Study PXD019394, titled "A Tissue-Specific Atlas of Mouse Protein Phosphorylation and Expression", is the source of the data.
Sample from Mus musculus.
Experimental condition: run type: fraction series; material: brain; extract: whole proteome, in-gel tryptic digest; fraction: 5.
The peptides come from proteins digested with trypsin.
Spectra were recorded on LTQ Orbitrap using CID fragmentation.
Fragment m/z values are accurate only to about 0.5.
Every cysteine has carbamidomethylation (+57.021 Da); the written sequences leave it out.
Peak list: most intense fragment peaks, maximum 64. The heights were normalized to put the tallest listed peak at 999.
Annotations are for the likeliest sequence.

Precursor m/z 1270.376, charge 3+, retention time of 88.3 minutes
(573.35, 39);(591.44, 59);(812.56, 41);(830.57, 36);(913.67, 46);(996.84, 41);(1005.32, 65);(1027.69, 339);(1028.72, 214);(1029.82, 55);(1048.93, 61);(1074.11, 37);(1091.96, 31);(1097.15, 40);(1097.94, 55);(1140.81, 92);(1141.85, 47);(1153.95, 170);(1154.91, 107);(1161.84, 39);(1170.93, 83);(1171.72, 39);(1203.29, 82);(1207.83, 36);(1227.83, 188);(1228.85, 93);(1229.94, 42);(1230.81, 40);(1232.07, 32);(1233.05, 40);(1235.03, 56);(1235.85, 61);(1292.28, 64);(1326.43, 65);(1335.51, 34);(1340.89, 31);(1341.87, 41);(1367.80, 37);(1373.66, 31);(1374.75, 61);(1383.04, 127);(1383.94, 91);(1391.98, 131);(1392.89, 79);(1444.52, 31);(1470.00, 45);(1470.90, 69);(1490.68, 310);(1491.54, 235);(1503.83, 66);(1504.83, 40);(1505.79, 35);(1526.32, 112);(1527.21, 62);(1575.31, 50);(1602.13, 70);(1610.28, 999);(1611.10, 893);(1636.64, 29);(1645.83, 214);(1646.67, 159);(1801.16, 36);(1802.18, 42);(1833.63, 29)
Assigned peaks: {"y10+": 1027.69, "y11+": 1140.81, "y12+": 1227.83, "y13+": 1340.89, "y14+": 1470.00, "y19++": 1005.32, "y20++": 1048.93, "y22++": 1153.95, "y28++": 1490.68, "y29++": 1526.32, "y31++": 1610.28, "y32++": 1645.83, "b6+": 591.44, "b9+": 830.57, "b15+": 1503.83, "b18+": 1801.16, "b23++": 1170.93, "b26++": 1335.51, "b27++": 1391.98, "y9-NH3+": 913.67, "b6-H2O+": 573.35, "b9-H2O+": 812.56, "b27-H2O++": 1383.04, "y23++ or y35+++": 1203.29, "y10+ isotope": 1028.72, "y11+ isotope": 1141.85, "y12+ isotope": 1228.85, "b15+ isotope": 1504.83, "b18+ isotope": 1802.18}
Peptide call: N[Deamidated]SFGLAPAAPLQVHVPLSPNQTVEISLPLNTVGSVLK
Confidence: 40%
Next best: NSFGLAPAAPLQ[Deamidated]VHVPLSPNQTVEISLPLNTVGSVLK 25%; NSFGLAPAAPLQVHVPLSPN[Deamidated]QTVEISLPLNTVGSVLK 10%